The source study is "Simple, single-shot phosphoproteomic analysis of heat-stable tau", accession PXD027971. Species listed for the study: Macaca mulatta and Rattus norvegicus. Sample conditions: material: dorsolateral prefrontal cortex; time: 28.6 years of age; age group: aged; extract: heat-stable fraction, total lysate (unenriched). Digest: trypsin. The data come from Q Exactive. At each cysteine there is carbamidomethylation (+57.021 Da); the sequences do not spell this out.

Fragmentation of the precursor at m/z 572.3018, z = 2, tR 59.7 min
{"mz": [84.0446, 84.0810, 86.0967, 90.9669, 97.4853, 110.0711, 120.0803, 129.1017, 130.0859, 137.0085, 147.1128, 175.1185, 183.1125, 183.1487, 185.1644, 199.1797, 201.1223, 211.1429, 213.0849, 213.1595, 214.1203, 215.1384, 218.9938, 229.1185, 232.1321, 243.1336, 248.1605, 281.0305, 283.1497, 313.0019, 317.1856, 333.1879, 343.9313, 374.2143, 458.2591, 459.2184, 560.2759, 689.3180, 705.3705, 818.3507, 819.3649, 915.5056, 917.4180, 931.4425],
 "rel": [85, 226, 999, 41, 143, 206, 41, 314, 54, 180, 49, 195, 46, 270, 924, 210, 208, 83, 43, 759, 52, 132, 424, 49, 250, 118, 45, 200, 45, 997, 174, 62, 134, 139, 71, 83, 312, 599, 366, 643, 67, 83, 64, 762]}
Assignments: 175.1185 -> y1, 374.2143 -> y3, 560.2759 -> y5, 689.3180 -> y6, 818.3507 -> y7, 931.4425 -> y8, 213.1595 -> b2, 185.1644 -> a2, 215.1384 -> int(LE-CO), 243.1336 -> int(LE), 84.0446 -> imm E-H2O, 86.0967 -> imm L/I
Top hit: VLLEEGEAQR (almost certain, 99%)
Mods: none
Chemical formula: C48H82N14O18
Calculated mass: 1142.5932 Da
Mass error: -3.6 ppm
Matched intensity: 52%
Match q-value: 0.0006
Measured neutral mass: 1142.589 Da
Residues the ladder does not order: V1-L2, G6-E7, A8-Q9